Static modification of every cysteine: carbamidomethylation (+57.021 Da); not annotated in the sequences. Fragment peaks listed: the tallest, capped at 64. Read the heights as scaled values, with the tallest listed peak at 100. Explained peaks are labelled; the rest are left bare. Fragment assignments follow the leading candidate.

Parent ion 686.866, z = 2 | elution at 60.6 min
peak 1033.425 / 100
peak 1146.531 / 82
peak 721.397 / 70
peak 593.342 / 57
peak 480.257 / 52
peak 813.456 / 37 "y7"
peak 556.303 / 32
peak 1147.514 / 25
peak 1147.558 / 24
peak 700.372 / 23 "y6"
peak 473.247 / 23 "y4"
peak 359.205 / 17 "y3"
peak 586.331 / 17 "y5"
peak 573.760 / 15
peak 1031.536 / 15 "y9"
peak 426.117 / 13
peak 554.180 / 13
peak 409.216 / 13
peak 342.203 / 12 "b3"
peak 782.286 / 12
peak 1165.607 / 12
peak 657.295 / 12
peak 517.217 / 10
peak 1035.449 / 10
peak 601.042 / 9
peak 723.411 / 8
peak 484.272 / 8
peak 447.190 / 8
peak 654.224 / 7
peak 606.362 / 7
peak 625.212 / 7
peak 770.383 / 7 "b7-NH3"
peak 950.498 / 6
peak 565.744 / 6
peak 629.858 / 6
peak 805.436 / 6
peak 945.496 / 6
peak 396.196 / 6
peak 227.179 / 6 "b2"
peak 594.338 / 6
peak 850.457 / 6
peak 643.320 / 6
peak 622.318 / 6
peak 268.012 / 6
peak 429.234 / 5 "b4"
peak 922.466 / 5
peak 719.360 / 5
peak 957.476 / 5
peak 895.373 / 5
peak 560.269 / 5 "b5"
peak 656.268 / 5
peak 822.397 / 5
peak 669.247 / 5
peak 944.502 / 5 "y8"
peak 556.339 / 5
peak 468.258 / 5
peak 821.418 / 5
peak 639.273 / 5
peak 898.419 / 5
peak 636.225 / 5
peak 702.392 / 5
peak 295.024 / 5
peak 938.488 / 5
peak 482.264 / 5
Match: LIDSMLNINPSR
Match confidence: secure, 99%
Modified residues: none
Chemical formula: C58H101N17O19S
Share of listed intensity explained: 19%
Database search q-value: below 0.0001
Neutral mass: 1371.717 Da
Order not fixed by the main ion series: P10-R12

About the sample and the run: Sample source (organism): Adineta vaga. Recorded for this sample: material: whole animal soluble protein extract. The proteins underwent trypsin digestion. Which instrument? timsTOF Pro.